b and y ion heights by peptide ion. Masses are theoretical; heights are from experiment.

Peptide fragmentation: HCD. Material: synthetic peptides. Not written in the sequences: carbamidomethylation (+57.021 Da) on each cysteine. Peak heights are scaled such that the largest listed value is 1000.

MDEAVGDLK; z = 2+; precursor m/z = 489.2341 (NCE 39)
147.113:630 = y1;
247.075:500 = b2;
260.197:1000 = y2;
375.224:120 = y3;
376.117:170 = b3;
432.245:520 = y4;
447.154:50 = b4;
531.314:300 = y5;
602.351:270 = y6;
731.393:170 = y7;
846.420:220 = y8

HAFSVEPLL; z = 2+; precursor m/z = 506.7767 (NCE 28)
132.102:100 = y1;
209.103:70 = b2;
245.186:50 = y2;
336.161:80 = b6^2;
342.239:240 = y3;
356.172:40 = b3;
384.687:90 = b7^2;
443.204:40 = b4;
542.272:120 = b5;
671.315:1000 = b6;
768.367:20 = b7;
881.452:100 = b8

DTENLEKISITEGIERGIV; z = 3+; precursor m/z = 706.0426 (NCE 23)
118.086:280 = y1;
217.082:80 = b2;
231.170:40 = y2;
288.192:20 = y3;
343.713:20 = y6^2;
346.124:50 = b3;
372.224:20 = y7^2;
415.698:20 = b7^2;
436.745:70 = y8^2;
444.293:80 = y4;
460.167:60 = b4;
472.240:140 = b8^2;
487.269:210 = y9^2;
515.756:150 = b9^2;
543.811:30 = y10^2;
572.298:50 = b10^2;
573.251:120 = b5;
573.336:300 = y5;
622.822:210 = b11^2;
686.420:160 = y6;
687.343:130 = b12^2;
702.294:100 = b6;
707.917:40 = y13^2;
715.854:110 = b13^2;
743.441:800 = y7;
772.438:180 = y14^2;
828.980:80 = y15^2;
830.389:60 = b7;
836.917:20 = b15^2;
872.484:340 = y8;
886.002:170 = y16^2;
914.968:170 = b16^2;
943.473:1000 = b8;
950.523:110 = y17^2;
973.531:340 = y9;
1000.021:500 = b18^2;
1030.505:130 = b9;
1086.615:40 = y10;
1143.589:130 = b10;
1173.647:30 = y11;
1244.637:40 = b11;
1430.701:20 = b13

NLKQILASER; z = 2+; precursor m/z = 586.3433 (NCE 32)
175.119:110 = y1;
228.134:140 = b2;
304.162:30 = y2;
356.229:50 = b3;
391.194:80 = y3;
462.231:220 = y4;
472.780:430 = y8^2;
484.288:130 = b4;
529.322:70 = y9^2;
575.315:420 = y5;
597.372:40 = b5;
688.399:600 = y6;
816.457:1000 = y7;
944.552:410 = y8

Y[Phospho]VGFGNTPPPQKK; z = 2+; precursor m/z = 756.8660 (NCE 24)
147.113:100 = y1;
275.208:50 = y2;
343.105:120 = b2;
400.127:130 = b3;
500.319:50 = y4;
547.195:50 = b4;
557.306:120 = y10^2;
585.817:1000 = y11^2;
597.372:130 = y5;
604.217:30 = b5;
635.351:40 = y12^2;
694.425:660 = y6;
718.260:50 = b6;
795.472:90 = y7;
819.307:330 = b7;
909.515:40 = y8;
916.360:30 = b8;
966.537:310 = y9;
1170.627:120 = y11;
1366.619:40 = b12

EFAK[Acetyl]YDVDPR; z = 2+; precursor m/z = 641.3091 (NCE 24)
175.119:20 = y1;
272.172:1000 = y2;
277.118:80 = b2;
348.155:30 = b3;
387.199:90 = y3;
467.735:60 = y7^2;
486.267:60 = y4;
503.254:80 = y8^2;
518.261:100 = b4;
576.788:20 = y9^2;
601.294:240 = y5;
681.324:40 = b5;
764.357:590 = y6;
796.351:20 = b6;
895.420:30 = b7;
934.463:130 = y7;
1005.500:160 = y8;
1010.447:90 = b8

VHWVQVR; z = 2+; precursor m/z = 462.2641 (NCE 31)
175.119:60 = y1;
237.135:470 = b2;
274.187:10 = y2;
402.246:50 = y3;
412.730:510 = y6^2;
423.214:80 = b3;
501.314:250 = y4;
687.394:1000 = y5;
824.453:20 = y6

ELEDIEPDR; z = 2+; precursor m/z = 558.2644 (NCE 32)
175.119:560 = y1;
243.134:400 = b2;
372.177:120 = b3;
387.199:1000 = y3;
516.241:720 = y4;
629.325:530 = y5;
744.352:690 = y6;
873.395:760 = y7

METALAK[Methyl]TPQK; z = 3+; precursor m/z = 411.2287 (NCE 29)
147.113:520 = y1;
261.090:360 = b2;
275.171:40 = y2;
343.713:80 = y6^2;
362.138:80 = b3;
372.224:360 = y3;
400.255:350 = y7^2;
435.774:500 = y8^2;
473.272:190 = y4;
486.298:1000 = y9^2;
550.819:840 = y10^2;
615.382:280 = y5;
686.420:810 = y6;
799.504:560 = y7;
870.541:360 = y8